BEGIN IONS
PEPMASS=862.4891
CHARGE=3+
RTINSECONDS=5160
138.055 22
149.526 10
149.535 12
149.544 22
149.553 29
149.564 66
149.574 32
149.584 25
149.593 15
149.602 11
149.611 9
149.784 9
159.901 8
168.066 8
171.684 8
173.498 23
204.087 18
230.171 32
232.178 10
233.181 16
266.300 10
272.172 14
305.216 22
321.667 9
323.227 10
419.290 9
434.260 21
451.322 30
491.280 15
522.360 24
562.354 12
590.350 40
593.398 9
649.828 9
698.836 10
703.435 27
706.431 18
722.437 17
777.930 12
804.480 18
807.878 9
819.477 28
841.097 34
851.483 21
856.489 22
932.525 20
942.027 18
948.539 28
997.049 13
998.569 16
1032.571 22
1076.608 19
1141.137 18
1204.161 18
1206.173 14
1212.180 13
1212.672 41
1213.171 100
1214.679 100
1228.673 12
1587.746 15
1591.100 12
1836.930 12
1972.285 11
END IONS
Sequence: [TMTpro]-EGVLTGSPEQK[TMTpro]EEAAK[TMTpro] (confident)
Chemical formula: C94[13C]21H192N22[15N]6O37 | Calculated mass: 2584.4530 Da | Error: -2.9 ppm | Explained intensity: 34% | Cleavages seen: 12 of 15 | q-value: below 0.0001 | From protein: Stalled ribosome sensor GCN1 (Gcn1, E9PVA8) | Protein's organism: Mus musculus | Order not fixed by the main ion series: G6-S7, P8-E9, Q10-K11
Marked peaks: 305.22 (cleaved tag), 434.26 (b1+), 451.32 (y1+), 491.28 (b2+), 522.36 (y2+), 562.35 (a3+), 590.35 (b3+), 593.40 (y3+), 703.44 (b4+), 706.43 (y7++), 722.44 (y4+), 804.48 (b5+), 819.48 (y9++), 851.48 (y5+), 856.49 (precursor-H2O+++), 932.53 (b12++), 942.03 (y12++), 948.54 (b7+), 997.05 (b13++), 998.57 (y13++), 1032.57 (b14++), 1076.61 (y15++)

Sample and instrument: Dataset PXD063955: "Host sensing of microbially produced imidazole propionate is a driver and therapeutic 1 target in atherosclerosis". In terms of species, the sample is from Mus musculus. enzyme=trypsin. Which instrument and fragmentation? Orbitrap Fusion and HCD.